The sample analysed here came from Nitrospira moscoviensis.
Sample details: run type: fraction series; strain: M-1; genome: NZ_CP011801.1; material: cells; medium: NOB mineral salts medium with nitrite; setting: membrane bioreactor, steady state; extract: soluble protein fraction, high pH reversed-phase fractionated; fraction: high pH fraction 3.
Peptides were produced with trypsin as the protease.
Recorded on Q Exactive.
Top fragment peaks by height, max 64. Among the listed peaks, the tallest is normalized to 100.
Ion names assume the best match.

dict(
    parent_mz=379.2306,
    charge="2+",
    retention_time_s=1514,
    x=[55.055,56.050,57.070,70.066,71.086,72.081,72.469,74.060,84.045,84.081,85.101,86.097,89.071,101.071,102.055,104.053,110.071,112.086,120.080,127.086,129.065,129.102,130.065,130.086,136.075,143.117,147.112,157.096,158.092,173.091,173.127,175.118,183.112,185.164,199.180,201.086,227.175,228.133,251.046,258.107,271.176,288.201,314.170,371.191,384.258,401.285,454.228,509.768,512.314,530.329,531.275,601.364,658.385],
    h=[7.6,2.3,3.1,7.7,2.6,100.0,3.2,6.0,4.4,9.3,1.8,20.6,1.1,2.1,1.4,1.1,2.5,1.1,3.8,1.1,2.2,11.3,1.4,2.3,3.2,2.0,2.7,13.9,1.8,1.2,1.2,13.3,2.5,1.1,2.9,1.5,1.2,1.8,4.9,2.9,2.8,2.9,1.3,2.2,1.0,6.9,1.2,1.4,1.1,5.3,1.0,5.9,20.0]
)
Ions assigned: 175.118 is y1; 288.201 is y2; 401.285 is y3; 530.329 is y4; 601.364 is y5; 658.385 is y6; 157.096 is b2; 228.133 is b3; 158.092 is y1-NH3; 271.176 is y2-NH3; 384.258 is y3-NH3; 512.314 is y4-H2O; 129.102 is a2; 101.071 is GA-CO internal; 129.065 is GA internal; 173.091 is AE-CO internal; 199.180 is LI-CO internal; 201.086 is AE internal; 227.175 is LI internal; 258.107 is GAE internal; 314.170 is AEL internal; 371.191 is GAEL internal; 72.081 is immonium V; 84.045 is immonium E-H2O; 86.097 is immonium L/I; 102.055 is immonium E; 112.086 is immonium R-NH3
Peptide matches: {"VGAELIR": "confident"}
Modifications: none
Share of listed intensity explained: 75%
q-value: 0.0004
Protein: Signal recognition particle receptor FtsY (ftsY, A0A0K2GIP2)
Organism: Nitrospira moscoviensis